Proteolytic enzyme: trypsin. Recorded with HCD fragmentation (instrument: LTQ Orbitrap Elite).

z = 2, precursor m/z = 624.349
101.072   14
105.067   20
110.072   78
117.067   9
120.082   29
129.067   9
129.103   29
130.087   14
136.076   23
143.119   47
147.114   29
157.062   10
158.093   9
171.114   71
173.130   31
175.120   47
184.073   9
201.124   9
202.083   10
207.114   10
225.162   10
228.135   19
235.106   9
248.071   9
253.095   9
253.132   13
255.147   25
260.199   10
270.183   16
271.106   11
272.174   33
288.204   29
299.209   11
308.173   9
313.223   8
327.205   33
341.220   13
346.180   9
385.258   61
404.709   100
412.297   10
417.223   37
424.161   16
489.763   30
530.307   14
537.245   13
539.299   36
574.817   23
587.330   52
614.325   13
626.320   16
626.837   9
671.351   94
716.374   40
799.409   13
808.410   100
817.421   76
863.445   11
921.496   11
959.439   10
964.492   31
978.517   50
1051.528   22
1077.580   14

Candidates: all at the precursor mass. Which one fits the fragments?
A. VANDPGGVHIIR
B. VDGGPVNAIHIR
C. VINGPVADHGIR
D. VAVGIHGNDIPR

Answer: D
Number of matched b and y ions: 6 for A, 3 for B, 5 for C and 17 for D.

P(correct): 99%
Annotation:
y1 175.120
y2 272.174
y3 385.258
y5 614.325
y6 671.351
y7 808.410
y7(2+) 404.709
y8 921.496
y9 978.517
y9(2+) 489.763
y10 1077.580
y10(2+) 539.299
y11(2+) 574.817
b2 171.114
b3 270.183
b4 327.205
b9 863.445
y1-NH3 158.093
y2-NH3 255.147
a2 143.119
a4 299.209
int. AVG 228.135
int. GIH 308.173
int. AVGI 341.220
int. HGND 424.161
immonium H 110.072